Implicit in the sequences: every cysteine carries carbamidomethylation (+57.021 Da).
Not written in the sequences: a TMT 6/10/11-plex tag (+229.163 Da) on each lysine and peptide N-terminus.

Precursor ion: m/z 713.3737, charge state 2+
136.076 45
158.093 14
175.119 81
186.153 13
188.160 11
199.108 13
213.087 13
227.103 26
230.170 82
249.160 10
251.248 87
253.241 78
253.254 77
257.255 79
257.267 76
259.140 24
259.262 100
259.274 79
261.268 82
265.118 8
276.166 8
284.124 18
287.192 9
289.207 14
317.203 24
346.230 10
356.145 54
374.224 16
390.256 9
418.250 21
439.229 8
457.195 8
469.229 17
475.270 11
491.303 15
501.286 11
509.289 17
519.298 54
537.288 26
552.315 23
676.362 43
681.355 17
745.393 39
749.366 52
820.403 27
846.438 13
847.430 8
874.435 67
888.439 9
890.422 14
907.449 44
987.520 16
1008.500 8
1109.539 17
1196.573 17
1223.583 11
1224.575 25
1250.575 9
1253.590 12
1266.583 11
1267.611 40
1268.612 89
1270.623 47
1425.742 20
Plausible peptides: {"STTPEELYTR": 0.99}
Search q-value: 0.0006
Precursor neutral mass: 1424.733 Da
Peak assignments:
230.170 → intact tag
175.119 → y1
874.435 → b6
356.145 → int(PEE)
519.298 → b3
136.076 → imm(Y)
907.449 → y7
745.393 → b5
317.203 → b1
259.140 → y2-NH3
552.315 → y4
418.250 → b2
1425.742 → prec
469.229 → int(PEEL)
681.355 → y5
1109.539 → y9
987.520 → b7
491.303 → a3
289.207 → a1
158.093 → y1-NH3
890.422 → y7-NH3
846.438 → a6
501.286 → b3-H2O
390.256 → a2
276.166 → y2
1008.500 → y8
439.229 → y3
457.195 → int(TPEE)
Apparently also in the isolation window: GSYPDALSTER, 2+, precursor 712.87. Ions: b2 374.224, b3 537.288, y6 676.362, b5 749.366, b6 820.403, y8 888.439

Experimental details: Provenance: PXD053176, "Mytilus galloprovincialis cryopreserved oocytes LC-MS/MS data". Sample species: Mytilus galloprovincialis. The sample: material: oocytes; multiplexed conditions: seawater control, DMSO 1.5 M, ethylene glycol 1.5 M, each cryoprotectant with flash freezing or monitored slow freezing; fraction: 2. enzyme=trypsin. These spectra were measured on LTQ Orbitrap Elite.